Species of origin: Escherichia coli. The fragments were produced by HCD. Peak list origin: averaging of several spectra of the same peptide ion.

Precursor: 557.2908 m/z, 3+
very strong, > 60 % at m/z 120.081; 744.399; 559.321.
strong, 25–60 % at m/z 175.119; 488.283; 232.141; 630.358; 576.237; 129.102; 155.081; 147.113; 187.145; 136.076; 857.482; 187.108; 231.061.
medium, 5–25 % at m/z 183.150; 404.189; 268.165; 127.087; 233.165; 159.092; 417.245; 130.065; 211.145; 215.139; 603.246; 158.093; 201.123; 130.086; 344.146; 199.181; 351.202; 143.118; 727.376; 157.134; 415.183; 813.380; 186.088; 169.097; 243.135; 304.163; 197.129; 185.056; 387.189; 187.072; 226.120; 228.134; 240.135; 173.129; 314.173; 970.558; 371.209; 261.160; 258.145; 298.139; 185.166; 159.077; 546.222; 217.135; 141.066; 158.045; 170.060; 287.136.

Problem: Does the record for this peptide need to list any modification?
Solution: Yes, namely deamidation on N1.

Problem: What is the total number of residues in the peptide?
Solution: 16 residues in total.

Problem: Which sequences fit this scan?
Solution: {"N[Deamidated]DIAMGPLINAAALER": "secure, 99%"}

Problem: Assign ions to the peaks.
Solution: 158.09 y_1-NH3, 175.12 y_1, 231.06 b_2, 268.17 int. GPL, 287.14 y_2-NH3, 304.16 y_2, 314.17 int. ALE, 344.15 b_3, 387.19 a_4, 415.18 b_4, 417.25 y_3, 488.28 y_4, 546.22 b_5, 559.32 y_5, 603.25 b_6, 630.36 y_6, 727.38 y_7-NH3, 744.40 y_7, 813.38 b_8, 857.48 y_8, 970.56 y_9

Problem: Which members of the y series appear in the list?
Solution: y1, y2, y3, y4, y5, y6, y7, y8 and y9.

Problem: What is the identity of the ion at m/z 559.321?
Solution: Peak m/z 559.321 -> y_5: the last 5 residues (AALER), charge 1+.

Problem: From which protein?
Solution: Lactaldehyde dehydrogenase (aldA, P25553), residues 321 to 336.